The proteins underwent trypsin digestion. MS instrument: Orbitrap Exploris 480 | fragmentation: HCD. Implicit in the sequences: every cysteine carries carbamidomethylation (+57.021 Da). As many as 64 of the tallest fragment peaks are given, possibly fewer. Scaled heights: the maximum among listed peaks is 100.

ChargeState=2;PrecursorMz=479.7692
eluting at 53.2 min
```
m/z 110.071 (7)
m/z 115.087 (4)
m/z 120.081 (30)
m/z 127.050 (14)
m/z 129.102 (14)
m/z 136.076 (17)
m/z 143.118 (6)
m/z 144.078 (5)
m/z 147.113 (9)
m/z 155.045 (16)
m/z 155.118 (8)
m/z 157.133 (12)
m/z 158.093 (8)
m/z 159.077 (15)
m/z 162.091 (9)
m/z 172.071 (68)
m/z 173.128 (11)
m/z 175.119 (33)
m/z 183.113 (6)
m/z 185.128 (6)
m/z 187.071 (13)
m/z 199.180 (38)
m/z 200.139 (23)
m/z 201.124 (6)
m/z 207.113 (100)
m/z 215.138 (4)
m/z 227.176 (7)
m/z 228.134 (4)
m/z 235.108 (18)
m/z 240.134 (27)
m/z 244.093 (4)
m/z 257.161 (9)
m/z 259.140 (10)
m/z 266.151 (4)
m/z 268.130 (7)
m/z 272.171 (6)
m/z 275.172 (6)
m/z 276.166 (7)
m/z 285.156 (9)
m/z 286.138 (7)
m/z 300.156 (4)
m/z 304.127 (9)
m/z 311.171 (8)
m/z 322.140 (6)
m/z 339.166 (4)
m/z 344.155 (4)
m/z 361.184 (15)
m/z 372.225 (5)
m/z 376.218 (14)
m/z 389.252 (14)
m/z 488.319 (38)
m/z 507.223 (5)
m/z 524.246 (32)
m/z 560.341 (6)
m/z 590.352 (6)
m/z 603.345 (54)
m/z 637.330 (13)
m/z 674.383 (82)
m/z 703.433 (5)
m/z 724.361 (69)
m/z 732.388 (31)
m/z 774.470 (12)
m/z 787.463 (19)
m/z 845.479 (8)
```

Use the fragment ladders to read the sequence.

Given a precursor m/z of 479.7692 and a charge of 2+, the neutral mass equals 957.524 Da.

y series, reading in from the C-terminus, initial value water plus a proton (19.018):
y1 175.119: +156.101 = R
y2 276.166: +101.047 = T
y3 389.252: +113.086 = L/I
y4 488.319: +99.067 = V
y5 603.345: +115.026 = D
y6 674.383: +71.038 = A
y7 787.463: +113.080 = L/I
Delta (MH+ - last y): 171.07 = a gap consistent with G + N

b ladder as read from the N-terminus, with a proton (1.007) as the base:
b2 172.071: +171.064 = a gap consistent with G + N
b3 285.156: +113.085 = L/I

What the steps support is {171.064}LADVLTR; they leave the rest open. L is written for L/I.

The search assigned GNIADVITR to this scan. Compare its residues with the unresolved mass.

171.064 Da is GN, whose residues add up to 171.064.
Calculated mass 957.524 Da; observed 957.524 Da.

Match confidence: high, 99%
Peak identities:
a2 144.078
b2-NH3 155.045
y1-NH3 158.093
b2 172.071
y1 175.119
a3 257.161
y2-NH3 259.140
b3-NH3 268.130
y2 276.166
b3 285.156
ADV internal 286.138
IAD internal 300.156
b4-NH3 339.166
y3-NH3 372.225
y3 389.252
y4 488.319
y5 603.345
y6 674.383
y7 787.463
Probable second peptide in the scan: SFSLYGER/2 at m/z 479.73, with b2 235.108, b3 322.140, y3 361.184, y4 524.246, y5 637.330, y6 724.361